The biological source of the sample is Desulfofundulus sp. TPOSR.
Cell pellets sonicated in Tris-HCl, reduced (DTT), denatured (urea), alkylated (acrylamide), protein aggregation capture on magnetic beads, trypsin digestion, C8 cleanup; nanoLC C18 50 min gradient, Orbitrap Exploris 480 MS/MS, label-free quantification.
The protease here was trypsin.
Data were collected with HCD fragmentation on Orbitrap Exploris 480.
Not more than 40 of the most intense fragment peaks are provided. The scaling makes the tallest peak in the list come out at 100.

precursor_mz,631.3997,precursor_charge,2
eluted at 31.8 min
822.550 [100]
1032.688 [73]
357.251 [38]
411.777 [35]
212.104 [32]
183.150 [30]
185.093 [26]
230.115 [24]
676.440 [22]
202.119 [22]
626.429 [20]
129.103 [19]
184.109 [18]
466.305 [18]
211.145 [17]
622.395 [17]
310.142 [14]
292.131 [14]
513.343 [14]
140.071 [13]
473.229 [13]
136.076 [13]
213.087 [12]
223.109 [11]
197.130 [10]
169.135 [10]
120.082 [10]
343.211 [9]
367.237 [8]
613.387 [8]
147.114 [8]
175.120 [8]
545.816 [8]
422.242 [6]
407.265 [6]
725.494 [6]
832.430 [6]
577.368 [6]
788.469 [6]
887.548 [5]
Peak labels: 147.114 -> y1 +K, 357.251 -> y3 +PI, 513.343 -> y5 +GV, 626.429 -> y6 +I, 725.494 -> y7 +V, 822.550 -> y8 +P, 411.777 -> y8 2+, 1032.688 -> y10 +PL, 230.115 -> b2 +QT, 129.103 -> y1-H2O, 212.104 -> b2-H2O, 213.087 -> b2-NH3, 310.142 -> b3-NH3, 422.242 -> b4-H2O, 788.469 -> b8-H2O, 887.548 -> b9-H2O, 202.119 -> a2, 622.395 -> parent-H2O 2+, 169.135 -> internal PV-CO, 183.150 -> internal PL-CO, 197.130 -> internal PV, 211.145 -> internal PL, 367.237 -> internal PVIG, 407.265 -> internal PLPV, 466.305 -> internal PVIGV
Rank 1: QTPLPVIGVPIK
Probability: 0.99
Next best: nothing close
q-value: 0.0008